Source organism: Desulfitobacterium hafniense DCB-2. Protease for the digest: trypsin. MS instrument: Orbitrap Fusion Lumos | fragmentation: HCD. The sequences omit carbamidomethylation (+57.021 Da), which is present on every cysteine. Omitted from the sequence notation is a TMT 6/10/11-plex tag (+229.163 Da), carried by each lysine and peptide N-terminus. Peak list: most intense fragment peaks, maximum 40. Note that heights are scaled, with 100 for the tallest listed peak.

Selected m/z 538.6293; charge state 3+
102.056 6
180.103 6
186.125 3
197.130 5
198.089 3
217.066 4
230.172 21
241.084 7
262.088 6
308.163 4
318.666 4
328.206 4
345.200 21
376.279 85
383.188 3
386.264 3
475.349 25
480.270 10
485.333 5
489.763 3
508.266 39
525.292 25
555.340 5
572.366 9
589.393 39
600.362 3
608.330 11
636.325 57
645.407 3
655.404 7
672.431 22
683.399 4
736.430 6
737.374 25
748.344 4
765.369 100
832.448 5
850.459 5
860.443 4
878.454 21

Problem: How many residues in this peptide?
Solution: Residues: 9.

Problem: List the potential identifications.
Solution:
1) DYQELM(ox)NVK, confident, 99%

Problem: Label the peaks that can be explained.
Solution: 102.06 is immonium E; 230.17 is whole tag; 262.09 is int M(ox)N; 345.20 is b1; 376.28 is y1; 475.35 is y2; 480.27 is a2; 508.27 is b2; 572.37 is y3-NH3; 589.39 is y3; 608.33 is a3; 636.33 is b3; 672.43 is y4-CH4SO; 736.43 is y4; 737.37 is a4; 748.34 is b4-NH3; 765.37 is b4; 850.46 is a5; 860.44 is b5-H2O; 878.45 is b5